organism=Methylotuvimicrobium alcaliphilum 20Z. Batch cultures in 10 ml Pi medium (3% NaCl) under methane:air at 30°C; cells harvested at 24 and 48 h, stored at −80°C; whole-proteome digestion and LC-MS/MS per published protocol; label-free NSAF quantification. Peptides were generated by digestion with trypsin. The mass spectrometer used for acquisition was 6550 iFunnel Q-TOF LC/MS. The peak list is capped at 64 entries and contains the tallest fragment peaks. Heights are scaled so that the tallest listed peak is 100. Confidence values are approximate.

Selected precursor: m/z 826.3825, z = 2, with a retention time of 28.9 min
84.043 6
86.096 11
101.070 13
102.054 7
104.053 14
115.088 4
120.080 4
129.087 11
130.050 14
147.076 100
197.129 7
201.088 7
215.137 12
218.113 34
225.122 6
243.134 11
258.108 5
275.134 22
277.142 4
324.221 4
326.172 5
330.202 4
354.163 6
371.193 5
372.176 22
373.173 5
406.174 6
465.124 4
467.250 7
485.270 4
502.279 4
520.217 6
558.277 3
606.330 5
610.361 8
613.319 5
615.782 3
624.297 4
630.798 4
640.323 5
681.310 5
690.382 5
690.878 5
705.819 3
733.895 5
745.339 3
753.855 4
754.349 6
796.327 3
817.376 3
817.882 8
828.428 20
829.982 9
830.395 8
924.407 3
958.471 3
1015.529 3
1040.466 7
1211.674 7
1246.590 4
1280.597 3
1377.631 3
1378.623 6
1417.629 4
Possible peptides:
* EIELQDKFENMGAQ: firm, 99%
Modified residues: none
Chemical formula: C70H110N18O26S
Theoretical neutral mass: 1650.7559 Da
Precursor error: -3.3 ppm
Explained intensity: 64%
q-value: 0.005
Protein match: Chaperonin GroEL (groL, G4SW72)
Protein positions: 59-72
Specificity: one end was not made by the enzyme
Fragment assignments: 147.076 (y(1)), 218.113 (y(2)), 275.134 (y(3)), 372.176 (b(3)), 104.053 (imm M), 130.050 (y(1)-NH3), 101.070 (imm Q), 215.137 (a(2)), 243.134 (b(2)), 86.096 (imm L/I), 467.250 (b(4)-H2O), 102.054 (a(1)), 201.088 (y(2)-NH3), 84.043 (imm E-H2O), 225.122 (b(2)-H2O), 354.163 (b(3)-H2O), 406.174 (y(4)), 520.217 (y(5)), 258.108 (y(3)-NH3), 371.193 (internal ELQ), 613.319 (b(5)), 1246.590 (b(10)), 1417.629 (b(12)-NH3), 485.270 (internal LQDK), 120.080 (imm F), 1377.631 (b(11)), 817.376 (parent-H2O++), 1280.597 (y(11)), 796.327 (y(7))